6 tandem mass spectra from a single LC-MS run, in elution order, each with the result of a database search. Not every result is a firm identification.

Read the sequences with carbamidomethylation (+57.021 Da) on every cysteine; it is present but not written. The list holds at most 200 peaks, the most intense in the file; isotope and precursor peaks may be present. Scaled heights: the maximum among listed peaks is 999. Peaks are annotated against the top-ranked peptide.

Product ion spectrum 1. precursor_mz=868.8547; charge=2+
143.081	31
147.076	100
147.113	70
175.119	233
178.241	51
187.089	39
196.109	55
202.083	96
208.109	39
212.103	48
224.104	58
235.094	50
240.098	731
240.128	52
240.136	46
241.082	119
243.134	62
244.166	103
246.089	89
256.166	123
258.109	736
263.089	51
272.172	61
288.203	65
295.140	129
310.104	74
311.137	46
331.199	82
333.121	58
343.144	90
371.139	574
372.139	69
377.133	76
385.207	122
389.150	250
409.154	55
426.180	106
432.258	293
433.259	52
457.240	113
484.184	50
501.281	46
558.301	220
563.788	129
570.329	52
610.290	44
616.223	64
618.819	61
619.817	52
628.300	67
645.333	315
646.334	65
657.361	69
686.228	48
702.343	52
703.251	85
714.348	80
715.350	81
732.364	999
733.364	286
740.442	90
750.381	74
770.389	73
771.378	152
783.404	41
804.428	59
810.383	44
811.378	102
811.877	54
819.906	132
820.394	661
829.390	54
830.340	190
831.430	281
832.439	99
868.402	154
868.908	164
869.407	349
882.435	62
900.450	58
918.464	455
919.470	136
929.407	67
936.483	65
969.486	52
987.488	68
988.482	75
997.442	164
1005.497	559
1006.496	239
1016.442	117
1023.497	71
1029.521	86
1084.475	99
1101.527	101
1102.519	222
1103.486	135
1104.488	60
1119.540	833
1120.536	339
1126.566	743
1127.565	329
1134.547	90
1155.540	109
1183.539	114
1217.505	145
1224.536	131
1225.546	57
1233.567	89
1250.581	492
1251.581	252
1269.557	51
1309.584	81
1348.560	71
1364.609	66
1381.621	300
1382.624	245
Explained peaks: y1 = 175.119; int NS = 202.083; int MM-CO = 235.094; b2-H2O = 240.098; b2-NH3 = 241.082; int MN = 246.089; b2 = 258.109; int MM = 263.089; y2 = 288.203; int MNS = 333.121; b3-H2O = 371.139; b3-H2O iso1 = 372.139; int MMN = 377.133; b3 = 389.150; y4 = 432.258; y4 iso1 = 433.259; y5-H3PO4 = 501.281; y6-H3PO4 = 558.301; b5-H2O = 616.223; y7-H3PO4 = 645.333; y7-H3PO4 iso1 = 646.334; b6-H2O = 703.251; y8-H3PO4 = 732.364; y8-H3PO4 iso1 = 733.364; y8 = 830.340; y9-H3PO4 = 831.430; y9-H3PO4 iso1 = 832.439; y10-H3PO4 = 918.464; y10-H3PO4 iso1 = 919.470; y9 = 929.407; y11-H3PO4 = 1005.497; y11-H3PO4 iso1 = 1006.496; y10 = 1016.442; y11 = 1103.486; y11 iso1 = 1104.488; y12-H3PO4 = 1119.540; y12-H3PO4 iso1 = 1120.536; y12 = 1217.505; y13-H3PO4 = 1250.581; y13-H3PO4 iso1 = 1251.581; y13 = 1348.560; y14-H3PO4 = 1381.621; y14-H3PO4 iso1 = 1382.624
Peptide: EQMMNSSVSSGS[+79.9663]GSLR (fairly confident, 95%)
Calculated mass: 1735.6907 Da; From protein: Disks large homolog 1 (Dlg1, Q811D0); Location: 562-577

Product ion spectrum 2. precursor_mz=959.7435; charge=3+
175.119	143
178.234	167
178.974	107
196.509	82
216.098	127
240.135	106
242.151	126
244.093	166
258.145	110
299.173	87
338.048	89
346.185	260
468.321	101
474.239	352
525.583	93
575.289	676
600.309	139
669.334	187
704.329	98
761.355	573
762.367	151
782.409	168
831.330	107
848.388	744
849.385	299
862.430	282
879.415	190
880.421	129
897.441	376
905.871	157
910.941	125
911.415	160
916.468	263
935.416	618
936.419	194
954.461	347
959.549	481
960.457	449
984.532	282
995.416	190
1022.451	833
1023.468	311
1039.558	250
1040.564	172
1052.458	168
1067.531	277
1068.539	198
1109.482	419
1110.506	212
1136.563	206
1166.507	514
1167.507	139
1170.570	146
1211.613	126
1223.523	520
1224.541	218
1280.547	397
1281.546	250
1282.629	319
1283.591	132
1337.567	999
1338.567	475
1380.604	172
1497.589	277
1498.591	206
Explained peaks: y1 = 175.119; int SGA = 216.098; int GLS-H2O = 240.135; b2 = 242.151; int QD = 244.093; int GLS = 258.145; y4 = 346.185; y6 = 474.239; y7 = 575.289; b5 = 600.309; b6-H3PO4 = 669.334; y8 = 704.329; y9 = 761.355; b7-H3PO4 = 782.409; y10 = 848.388; y10 iso1 = 849.385; b8-H3PO4 = 897.441; y11 = 935.416; y11 iso1 = 936.419; b9-H3PO4 = 954.461; b8 = 995.416; y12 = 1022.451; y13 = 1109.482; y14 = 1166.507; y14 iso1 = 1167.507; b12-H3PO4 = 1211.613; y15 = 1223.523; y16 = 1280.547; y16 iso1 = 1281.546; b13-H3PO4 = 1282.629; y17 = 1337.567; y17 iso1 = 1338.567; b13 = 1380.604; y18 = 1497.589; y18 iso1 = 1498.591
Peptide: LQDSRS[+79.9663]LDGLSGACGGGGSSSSGETGAGGGR (leaning, 75%); LQDS[+79.9663]RSLDGLSGACGGGGSSSSGETGAGGGR (doubtful, 25%)
From protein: BLOC-1-related complex subunit 6 (Borcs6, Q9D6W8); Location: 168-198

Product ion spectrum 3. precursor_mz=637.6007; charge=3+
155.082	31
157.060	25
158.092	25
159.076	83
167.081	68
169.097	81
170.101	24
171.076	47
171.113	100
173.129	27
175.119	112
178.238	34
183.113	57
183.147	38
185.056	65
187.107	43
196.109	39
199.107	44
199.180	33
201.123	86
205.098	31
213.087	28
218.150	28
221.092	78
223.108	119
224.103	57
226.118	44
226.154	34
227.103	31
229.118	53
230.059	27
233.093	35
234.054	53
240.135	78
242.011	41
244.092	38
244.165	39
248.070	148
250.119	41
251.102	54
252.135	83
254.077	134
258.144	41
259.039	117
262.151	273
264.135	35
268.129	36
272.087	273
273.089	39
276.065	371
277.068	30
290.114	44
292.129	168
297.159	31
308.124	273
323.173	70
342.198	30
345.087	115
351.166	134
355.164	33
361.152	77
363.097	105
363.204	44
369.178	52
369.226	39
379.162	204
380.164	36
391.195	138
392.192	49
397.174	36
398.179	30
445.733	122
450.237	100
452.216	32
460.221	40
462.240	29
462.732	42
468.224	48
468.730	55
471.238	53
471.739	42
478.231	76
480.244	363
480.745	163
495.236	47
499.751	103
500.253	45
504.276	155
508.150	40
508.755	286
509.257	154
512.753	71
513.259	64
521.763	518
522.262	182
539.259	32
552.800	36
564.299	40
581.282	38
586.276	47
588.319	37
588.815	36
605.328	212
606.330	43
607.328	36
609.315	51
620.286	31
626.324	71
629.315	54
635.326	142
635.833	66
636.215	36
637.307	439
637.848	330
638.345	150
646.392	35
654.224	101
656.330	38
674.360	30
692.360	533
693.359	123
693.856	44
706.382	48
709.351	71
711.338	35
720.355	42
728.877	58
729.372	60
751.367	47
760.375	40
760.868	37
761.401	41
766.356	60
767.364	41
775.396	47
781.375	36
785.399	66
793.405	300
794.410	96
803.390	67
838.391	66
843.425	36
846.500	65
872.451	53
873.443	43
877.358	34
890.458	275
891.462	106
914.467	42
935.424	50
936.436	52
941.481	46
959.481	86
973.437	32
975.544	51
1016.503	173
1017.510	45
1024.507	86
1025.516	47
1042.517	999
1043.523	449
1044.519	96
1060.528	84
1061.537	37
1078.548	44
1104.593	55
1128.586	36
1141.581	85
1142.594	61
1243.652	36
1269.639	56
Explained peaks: y1-NH3 = 158.092; y1 = 175.119; a2 = 248.070; y2 = 262.151; b2 = 276.065; b2 iso1 = 277.068; int SYG-H2O = 290.114; int YGA = 292.129; int SYG = 308.124; b3-H2O = 345.087; b3 = 363.097; int SYGA = 379.162; int SYGA iso1 = 380.164; y3 = 391.195; y8++ = 445.733; y9-H3PO4++ = 480.244; y9-H3PO4++ iso1 = 480.745; y4 = 504.276; b4-H2O = 508.150; y5 = 605.328; y5 iso1 = 606.330; y11-H2O++ = 620.286; int PTSTLE = 629.315; b6 = 654.224; y6 = 692.360; y6 iso1 = 693.359; y7-H2O = 775.396; y7 = 793.405; y7 iso1 = 794.410; y8-H2O = 872.451; y8 = 890.458; y8 iso1 = 891.462; y9-H3PO4 = 959.481; y10-H3PO4 = 1060.528; y10-H3PO4 iso1 = 1061.537
Peptide: DCSYGAVTS[+79.9663]PTSTLESR (fairly confident, 95%)
Calculated mass: 1909.7765 Da; From protein: Protein TANC2 (Tanc2, A2A690); Location: 161-177

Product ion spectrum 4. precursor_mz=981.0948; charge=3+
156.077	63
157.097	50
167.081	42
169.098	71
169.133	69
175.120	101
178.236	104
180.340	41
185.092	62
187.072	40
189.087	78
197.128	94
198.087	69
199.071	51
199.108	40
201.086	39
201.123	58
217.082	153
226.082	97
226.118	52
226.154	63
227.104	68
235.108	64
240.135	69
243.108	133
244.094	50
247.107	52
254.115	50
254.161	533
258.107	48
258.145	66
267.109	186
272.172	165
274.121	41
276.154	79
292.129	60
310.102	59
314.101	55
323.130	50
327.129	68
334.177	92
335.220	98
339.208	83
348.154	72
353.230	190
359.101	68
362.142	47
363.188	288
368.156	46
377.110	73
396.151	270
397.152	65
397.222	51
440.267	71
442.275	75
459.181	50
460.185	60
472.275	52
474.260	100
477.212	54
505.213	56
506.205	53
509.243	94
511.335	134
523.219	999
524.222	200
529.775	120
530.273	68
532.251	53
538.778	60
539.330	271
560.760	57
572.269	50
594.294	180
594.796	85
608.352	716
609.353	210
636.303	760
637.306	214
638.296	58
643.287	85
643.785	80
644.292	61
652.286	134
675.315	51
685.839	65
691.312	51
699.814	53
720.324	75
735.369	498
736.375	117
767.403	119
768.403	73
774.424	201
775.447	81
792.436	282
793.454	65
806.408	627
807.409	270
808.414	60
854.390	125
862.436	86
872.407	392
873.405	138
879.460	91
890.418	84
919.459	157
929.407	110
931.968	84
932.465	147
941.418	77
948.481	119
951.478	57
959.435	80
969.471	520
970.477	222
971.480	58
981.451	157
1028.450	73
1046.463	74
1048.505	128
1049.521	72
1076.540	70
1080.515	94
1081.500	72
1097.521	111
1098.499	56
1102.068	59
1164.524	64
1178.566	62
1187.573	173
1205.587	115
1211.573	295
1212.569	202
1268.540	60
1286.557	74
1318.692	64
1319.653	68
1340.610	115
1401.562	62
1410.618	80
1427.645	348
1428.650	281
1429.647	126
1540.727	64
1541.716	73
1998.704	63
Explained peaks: int PS-CO = 157.097; int PS-H2O = 167.081; int PV-CO = 169.133; int PS = 185.092; int SE-CO = 189.087; int PV = 197.128; int SE-H2O = 199.071; int IS = 201.123; int SE = 217.082; int EN-H2O = 226.082; int YA = 235.108; int NQ = 243.108; int EN = 244.094; b2 = 254.161; int QE = 258.107; y2-H2O = 258.145; int IC = 274.121; y2 = 276.154; int QY = 292.129; int YAV = 334.177; b3-H2O = 335.220; b3 = 353.230; int CSE-H2O = 359.101; y3 = 363.188; int CSE = 377.110; b4 = 440.267; int SENQ = 459.181; int NQYA = 477.212; y4-H2O = 505.213; a5 = 511.335; y4 = 523.219; y4 iso1 = 524.222; b5 = 539.330; b6-H3PO4 = 608.352; b6-H3PO4 iso1 = 609.353; y5 = 636.303; y5 iso1 = 637.306; b12-H3PO4++ = 652.286; y6 = 735.369; y6 iso1 = 736.375; b8-H3PO4 = 792.436; y7 = 806.408; y7 iso1 = 807.409; y7 iso2 = 808.414; b8-H2O = 872.407; b8-H2O iso1 = 873.405; b9-H3PO4 = 879.460; b8 = 890.418; b9-H2O = 959.435; y8 = 969.471; y8 iso1 = 970.477; y8 iso2 = 971.480; b10-H3PO4 = 1046.463; y9-NH3 = 1080.515; y9 = 1097.521; y10 = 1211.573; y10 iso1 = 1212.569; y11 = 1340.610; b12 = 1401.562; y12-NH3 = 1410.618; y12 = 1427.645; y12 iso1 = 1428.650; y12 iso2 = 1429.647; y13 = 1540.727
Peptide: RPVSVS[+79.9663]PSSS[+79.9663]QEISENQYAVICSEK (leaning, 75%); RPVSVS[+79.9663]PSS[+79.9663]SQEISENQYAVICSEK (doubtful, 25%)
From protein: Syntaxin-binding protein 5 (Stxbp5, Q8K400); Location: 898-922

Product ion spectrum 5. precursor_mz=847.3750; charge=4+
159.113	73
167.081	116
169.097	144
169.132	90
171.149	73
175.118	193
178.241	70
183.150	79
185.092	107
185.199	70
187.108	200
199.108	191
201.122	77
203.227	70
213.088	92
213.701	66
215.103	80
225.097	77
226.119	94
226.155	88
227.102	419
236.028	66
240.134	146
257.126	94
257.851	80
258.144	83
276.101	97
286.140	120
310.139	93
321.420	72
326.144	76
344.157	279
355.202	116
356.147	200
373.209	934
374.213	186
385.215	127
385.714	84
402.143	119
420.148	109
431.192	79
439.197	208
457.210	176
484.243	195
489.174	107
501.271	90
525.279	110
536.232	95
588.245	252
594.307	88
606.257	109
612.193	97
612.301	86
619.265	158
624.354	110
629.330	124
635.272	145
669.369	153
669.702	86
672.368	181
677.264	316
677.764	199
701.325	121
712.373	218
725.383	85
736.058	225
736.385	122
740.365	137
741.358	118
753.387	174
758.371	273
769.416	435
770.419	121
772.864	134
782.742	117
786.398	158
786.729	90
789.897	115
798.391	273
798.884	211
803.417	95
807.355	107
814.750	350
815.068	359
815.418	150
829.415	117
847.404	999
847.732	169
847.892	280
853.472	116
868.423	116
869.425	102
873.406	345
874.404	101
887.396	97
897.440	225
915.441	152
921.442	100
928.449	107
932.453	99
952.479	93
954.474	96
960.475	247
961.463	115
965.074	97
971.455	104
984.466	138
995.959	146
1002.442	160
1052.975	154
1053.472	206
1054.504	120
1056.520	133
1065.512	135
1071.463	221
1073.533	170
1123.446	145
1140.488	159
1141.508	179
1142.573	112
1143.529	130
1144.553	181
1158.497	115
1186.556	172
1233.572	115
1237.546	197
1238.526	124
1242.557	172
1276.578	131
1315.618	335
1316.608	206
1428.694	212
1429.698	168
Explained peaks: y3++ = 187.108; y2-H2O = 258.144; int SGM = 276.101; y3-H2O = 355.202; int PEE = 356.147; y3 = 373.209; y3 iso1 = 374.213; b5-H2O = 402.143; b5 = 420.148; y4-NH3 = 484.243; b6-H2O = 489.174; y4 = 501.271; y9-H3PO4++ = 536.232; b7-H2O = 588.245; b7 = 606.257; y5-NH3 = 612.301; y5 = 629.330; y11++ = 677.264; y11++ iso1 = 677.764; b8-H2O = 701.325; y6-H2O = 740.365; y6-NH3 = 741.358; y6 = 758.371; y7 = 873.406; y7 iso1 = 874.404; y8 = 1002.442; y9-H3PO4 = 1071.463; y10-H3PO4 = 1158.497; y21-H2O++ = 1238.526
Peptide: SGSGMSVISSSSVDQRLPEEPSS[+79.9663]EDEQQPEK (fairly confident, 85%); other (doubtful, 15%)
Calculated mass: 3385.4505 Da; From protein: Intersectin-1 (Itsn1, Q9Z0R4); Location: 313-343

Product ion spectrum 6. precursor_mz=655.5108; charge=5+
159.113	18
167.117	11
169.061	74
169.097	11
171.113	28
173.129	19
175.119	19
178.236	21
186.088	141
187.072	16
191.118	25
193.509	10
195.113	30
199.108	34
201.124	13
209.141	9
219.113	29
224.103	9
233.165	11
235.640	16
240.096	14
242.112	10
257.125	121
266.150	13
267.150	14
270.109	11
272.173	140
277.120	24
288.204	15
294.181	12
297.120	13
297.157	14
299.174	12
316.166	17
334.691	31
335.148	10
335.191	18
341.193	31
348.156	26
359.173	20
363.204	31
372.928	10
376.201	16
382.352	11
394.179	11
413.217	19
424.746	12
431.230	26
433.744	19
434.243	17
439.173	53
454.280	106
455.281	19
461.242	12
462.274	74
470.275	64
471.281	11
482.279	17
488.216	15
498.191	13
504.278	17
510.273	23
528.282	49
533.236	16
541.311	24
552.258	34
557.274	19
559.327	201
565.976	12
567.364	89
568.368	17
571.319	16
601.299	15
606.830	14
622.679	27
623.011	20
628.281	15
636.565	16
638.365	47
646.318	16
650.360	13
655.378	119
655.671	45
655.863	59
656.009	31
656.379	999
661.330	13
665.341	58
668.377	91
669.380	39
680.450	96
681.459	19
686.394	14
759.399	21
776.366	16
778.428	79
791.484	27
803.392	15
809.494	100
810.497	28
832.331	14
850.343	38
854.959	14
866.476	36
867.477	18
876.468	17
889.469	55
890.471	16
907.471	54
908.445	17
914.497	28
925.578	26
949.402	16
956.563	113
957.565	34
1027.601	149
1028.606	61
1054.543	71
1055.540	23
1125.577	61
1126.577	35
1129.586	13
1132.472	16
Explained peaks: y1 = 175.119; b3-H2O = 224.103; y4++ = 235.640; b3 = 242.112; y6++ = 334.691; y6++ iso1 = 335.191; y8++ = 433.744; y8++ iso1 = 434.243; y4 = 470.275; y4 iso1 = 471.281; y5 = 571.319; y6-H2O = 650.360; y6 = 668.377; y6 iso1 = 669.380; b9-H2O = 832.331; b9 = 850.343; y8 = 866.476; y8 iso1 = 867.477; b10 = 949.402; b13-H2O = 1132.472
Peptide: SPGAFDMSGVGGSLAESVGS[+79.9663]PPPAATPTPTPPTR (doubtful, 20%); SPGAFDMSGVGGS[+79.9663]LAESVGSPPPAATPTPTPPTR (doubtful, 10%); S[+79.9663]PGAFDMSGVGGSLAESVGSPPPAATPTPTPPTR (doubtful, 10%); SPGAFDMSGVGGSLAES[+79.9663]VGSPPPAATPTPTPPTR (doubtful, 10%); other (tentative, 50%)

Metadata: Sample: Mus musculus. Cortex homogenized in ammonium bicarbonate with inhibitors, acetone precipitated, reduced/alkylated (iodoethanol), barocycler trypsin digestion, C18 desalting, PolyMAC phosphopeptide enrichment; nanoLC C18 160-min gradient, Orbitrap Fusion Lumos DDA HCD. Sample details: strain: C57; material: sensorimotor cortex homogenate; treatment: alpha-synuclein preformed fibrils; time: 3 months post-injection; extract: phosphopeptide enrichment (PolyMAC). Protein digestion was performed with trypsin. How were the spectra acquired? On Orbitrap Fusion Lumos, using HCD.